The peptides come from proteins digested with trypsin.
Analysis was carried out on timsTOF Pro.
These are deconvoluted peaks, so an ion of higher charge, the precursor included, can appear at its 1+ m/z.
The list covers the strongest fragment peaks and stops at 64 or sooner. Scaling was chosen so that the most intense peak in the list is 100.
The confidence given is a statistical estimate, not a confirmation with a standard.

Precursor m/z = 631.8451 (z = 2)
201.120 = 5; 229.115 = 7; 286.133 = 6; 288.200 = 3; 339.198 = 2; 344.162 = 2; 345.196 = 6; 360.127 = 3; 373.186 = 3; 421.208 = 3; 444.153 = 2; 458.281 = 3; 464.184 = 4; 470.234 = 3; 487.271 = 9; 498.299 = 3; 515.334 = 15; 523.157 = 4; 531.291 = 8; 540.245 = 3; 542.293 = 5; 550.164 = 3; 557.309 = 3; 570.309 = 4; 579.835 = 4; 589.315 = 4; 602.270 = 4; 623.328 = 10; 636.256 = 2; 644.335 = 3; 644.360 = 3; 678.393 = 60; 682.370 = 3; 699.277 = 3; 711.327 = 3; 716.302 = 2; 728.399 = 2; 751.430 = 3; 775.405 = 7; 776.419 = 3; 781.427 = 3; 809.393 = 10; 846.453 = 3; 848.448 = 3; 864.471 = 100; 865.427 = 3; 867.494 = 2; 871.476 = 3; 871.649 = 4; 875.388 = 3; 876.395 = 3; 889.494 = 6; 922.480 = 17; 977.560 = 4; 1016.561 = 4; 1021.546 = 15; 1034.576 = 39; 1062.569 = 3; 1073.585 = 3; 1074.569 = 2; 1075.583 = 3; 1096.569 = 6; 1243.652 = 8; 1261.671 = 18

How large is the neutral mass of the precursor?
1261.676 Da; that is (m/z − 1.00728) times 2.

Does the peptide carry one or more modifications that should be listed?
No, none.

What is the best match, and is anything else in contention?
{"DIGIWYNILR": "confident"}

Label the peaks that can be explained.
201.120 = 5 [a2]; 229.115 = 7 [b2]; 286.133 = 6 [?]; 288.200 = 3 [y2]; 339.198 = 2 [?]; 344.162 = 2 [?]; 345.196 = 6 [?]; 360.127 = 3 [?]; 373.186 = 3 [?]; 421.208 = 3 [?]; 444.153 = 2 [?]; 458.281 = 3 [?]; 464.184 = 4 [?]; 470.234 = 3 [?]; 487.271 = 9 [?]; 498.299 = 3 [y4-NH3]; 515.334 = 15 [y4]; 523.157 = 4 [?]; 531.291 = 8 [?]; 540.245 = 3 [?]; 542.293 = 5 [?]; 550.164 = 3 [?]; 557.309 = 3 [?]; 570.309 = 4 [?]; 579.835 = 4 [?]; 589.315 = 4 [?]; 602.270 = 4 [?]; 623.328 = 10 [parent-NH3 2+]; 636.256 = 2 [?]; 644.335 = 3 [?]; 644.360 = 3 [?]; 678.393 = 60 [y5]; 682.370 = 3 [?]; 699.277 = 3 [?]; 711.327 = 3 [?]; 716.302 = 2 [?]; 728.399 = 2 [?]; 751.430 = 3 [?]; 775.405 = 7 [?]; 776.419 = 3 [?]; 781.427 = 3 [?]; 809.393 = 10 [?]; 846.453 = 3 [?]; 848.448 = 3 [?]; 864.471 = 100 [y6]; 865.427 = 3 [?]; 867.494 = 2 [?]; 871.476 = 3 [?]; 871.649 = 4 [?]; 875.388 = 3 [?]; 876.395 = 3 [?]; 889.494 = 6 [?]; 922.480 = 17 [?]; 977.560 = 4 [y7]; 1016.561 = 4 [?]; 1021.546 = 15 [?]; 1034.576 = 39 [y8]; 1062.569 = 3 [?]; 1073.585 = 3 [?]; 1074.569 = 2 [?]; 1075.583 = 3 [?]; 1096.569 = 6 [?]; 1243.652 = 8 [?]; 1261.671 = 18 [?]

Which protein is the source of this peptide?
Anoctamin-1 (Ano1, Q8BHY3), residues 756 to 765.